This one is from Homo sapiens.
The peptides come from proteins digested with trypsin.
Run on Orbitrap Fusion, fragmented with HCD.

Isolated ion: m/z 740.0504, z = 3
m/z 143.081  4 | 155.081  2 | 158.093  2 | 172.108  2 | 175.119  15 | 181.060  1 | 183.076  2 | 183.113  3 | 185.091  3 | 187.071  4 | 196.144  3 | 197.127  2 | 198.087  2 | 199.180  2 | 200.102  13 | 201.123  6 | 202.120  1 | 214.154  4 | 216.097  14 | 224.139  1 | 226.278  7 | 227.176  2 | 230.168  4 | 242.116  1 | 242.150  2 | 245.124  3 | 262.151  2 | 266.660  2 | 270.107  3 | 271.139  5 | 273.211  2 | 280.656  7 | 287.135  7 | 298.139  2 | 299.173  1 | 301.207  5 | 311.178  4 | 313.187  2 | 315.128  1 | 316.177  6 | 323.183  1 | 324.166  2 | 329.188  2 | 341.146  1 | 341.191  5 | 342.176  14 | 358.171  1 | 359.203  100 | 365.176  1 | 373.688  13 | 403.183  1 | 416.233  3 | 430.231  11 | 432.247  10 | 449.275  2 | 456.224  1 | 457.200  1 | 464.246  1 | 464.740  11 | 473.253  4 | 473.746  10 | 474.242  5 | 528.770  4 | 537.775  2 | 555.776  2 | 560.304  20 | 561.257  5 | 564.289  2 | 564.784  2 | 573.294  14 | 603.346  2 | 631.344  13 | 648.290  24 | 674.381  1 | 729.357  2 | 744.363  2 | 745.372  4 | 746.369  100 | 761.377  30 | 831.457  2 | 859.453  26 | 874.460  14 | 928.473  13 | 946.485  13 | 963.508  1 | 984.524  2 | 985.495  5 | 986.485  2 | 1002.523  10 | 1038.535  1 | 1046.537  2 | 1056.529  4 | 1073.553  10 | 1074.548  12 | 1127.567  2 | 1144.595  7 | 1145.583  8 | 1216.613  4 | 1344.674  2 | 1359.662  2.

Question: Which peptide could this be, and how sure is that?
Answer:
1) (tmt)-AMQADISQAAQILSSDPSR	0.99

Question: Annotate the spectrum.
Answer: internal-AA at 143.081, y1-NH3 at 158.093, internal-QA-CO at 172.108, y1 at 175.119, internal-IS-H2O at 183.113, internal-PS at 185.091, internal-AD at 187.071, internal-SQ-H2O at 198.087, internal-IL-CO at 199.180, internal-QA at 200.102, internal-IS at 201.123, internal-QI-CO at 214.154, internal-SQ at 216.097, internal-IL at 227.176, tag ion at 230.168, internal-QI at 242.150, y2-NH3 at 245.124, y2 at 262.151, internal-QAA at 271.139, a1 at 273.211, internal-SQA at 287.135, b1 at 301.207, internal-AQI at 313.187, internal-QAD at 315.128, y3-H2O at 341.191, y3-NH3 at 342.176, internal-SQAA at 358.171, y3 at 359.203, internal-LSSD at 403.183, b2 at 432.247, y4-H2O at 456.224, y4-NH3 at 457.200, y10-NH3 2+ at 528.770, b3 at 560.304, y5 at 561.257, y11-NH3 2+ at 564.289, a4 at 603.346, b4 at 631.344, y6 at 648.290, b5 at 746.369, y7 at 761.377, a6 at 831.457, b6 at 859.453, y8 at 874.460, b7-H2O at 928.473, b7 at 946.485, y9-NH3 at 985.495, y9 at 1002.523, b8-H2O at 1056.529, y10 at 1073.553, b8 at 1074.548, b9-H2O at 1127.567, y11 at 1144.595, b9 at 1145.583, b10 at 1216.613, b11 at 1344.674

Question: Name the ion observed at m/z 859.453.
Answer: You are looking at b6 at m/z 859.453, which corresponds to the first 6 residues (AMQADI), charge 1+.

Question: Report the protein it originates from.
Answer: Lamina-associated polypeptide 2, isoform alpha (TMPO, P42166), residues 592 to 610.